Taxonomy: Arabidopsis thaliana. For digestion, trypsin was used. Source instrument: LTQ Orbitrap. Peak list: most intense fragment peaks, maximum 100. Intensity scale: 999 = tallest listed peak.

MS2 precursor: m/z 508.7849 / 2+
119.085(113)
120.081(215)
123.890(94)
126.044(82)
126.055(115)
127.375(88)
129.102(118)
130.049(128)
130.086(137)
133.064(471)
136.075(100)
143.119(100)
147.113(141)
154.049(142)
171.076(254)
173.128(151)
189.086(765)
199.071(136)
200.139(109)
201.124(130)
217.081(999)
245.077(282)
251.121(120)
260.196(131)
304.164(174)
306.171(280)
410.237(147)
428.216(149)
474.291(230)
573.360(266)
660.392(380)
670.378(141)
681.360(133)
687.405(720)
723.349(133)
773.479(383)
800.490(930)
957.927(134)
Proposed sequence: SEINVDVLK (prob. 99%)
Elemental formula: C44H77N11O16 | Precursor error: +0.3 ppm | Cleavages seen: 6 of 8 | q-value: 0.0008 | Neutral mass: 1015.555 Da | Residues the ladder does not order: S1-E2, D6-V7
Fragment ions: 217.08 b2, 800.49 y7, 189.09 a2, 687.41 y6, 573.36 y5, 474.29 y4, 428.22 internal-NVDV, 147.11 y1, 670.38 y6-NH3, 130.09 y1-NH3, 199.07 b2-H2O, 260.20 y2, 129.10 y1-H2O